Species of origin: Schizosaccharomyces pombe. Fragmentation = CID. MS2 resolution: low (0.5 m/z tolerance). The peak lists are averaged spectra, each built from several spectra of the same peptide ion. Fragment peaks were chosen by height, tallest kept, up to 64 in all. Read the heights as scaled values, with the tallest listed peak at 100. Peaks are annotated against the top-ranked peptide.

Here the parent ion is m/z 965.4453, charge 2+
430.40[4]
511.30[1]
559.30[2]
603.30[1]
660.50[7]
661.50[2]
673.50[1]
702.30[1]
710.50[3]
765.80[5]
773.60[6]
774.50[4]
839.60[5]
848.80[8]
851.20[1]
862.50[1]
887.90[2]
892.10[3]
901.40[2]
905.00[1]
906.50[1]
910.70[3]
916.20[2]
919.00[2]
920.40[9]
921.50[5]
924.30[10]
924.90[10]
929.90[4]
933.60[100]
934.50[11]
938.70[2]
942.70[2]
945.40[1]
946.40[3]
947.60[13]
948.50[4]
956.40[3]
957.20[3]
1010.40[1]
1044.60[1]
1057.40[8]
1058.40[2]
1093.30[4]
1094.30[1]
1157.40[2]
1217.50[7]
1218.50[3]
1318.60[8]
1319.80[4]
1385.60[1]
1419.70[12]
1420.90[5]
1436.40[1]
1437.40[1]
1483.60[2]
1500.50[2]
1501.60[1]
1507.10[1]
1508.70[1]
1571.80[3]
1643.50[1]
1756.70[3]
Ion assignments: 430.40 is y4, 559.30 is y5, 660.50 is y6, 661.50 is y6 isotope, 710.50 is y12^2+, 765.80 is y13-H2O^2+, 773.60 is y7, 774.50 is y7 isotope, 848.80 is y14^2+, 892.10 is y15^2+, 920.40 is y8, 921.50 is y8 isotope, 956.40 is precursor-H2O^2+, 1057.40 is y9, 1058.40 is y9 isotope, 1157.40 is b9, 1217.50 is y10, 1218.50 is y10 isotope, 1318.60 is y11, 1419.70 is y12, 1571.80 is b13
Proposed peptides:
1) M(+15.99)SFETTC(+57.02)HFLTEAALR 0.99
PTMs: oxidation on M1 and carbamidomethylation on C7 | Theoretical neutral mass: 1928.8761 Da | Bonds covered: 12 of 15 | Protein match: DNA-directed RNA polymerase I subunit rpa1 (rpa1, P15398) | Residues: 1636-1651 | Organism: Schizosaccharomyces pombe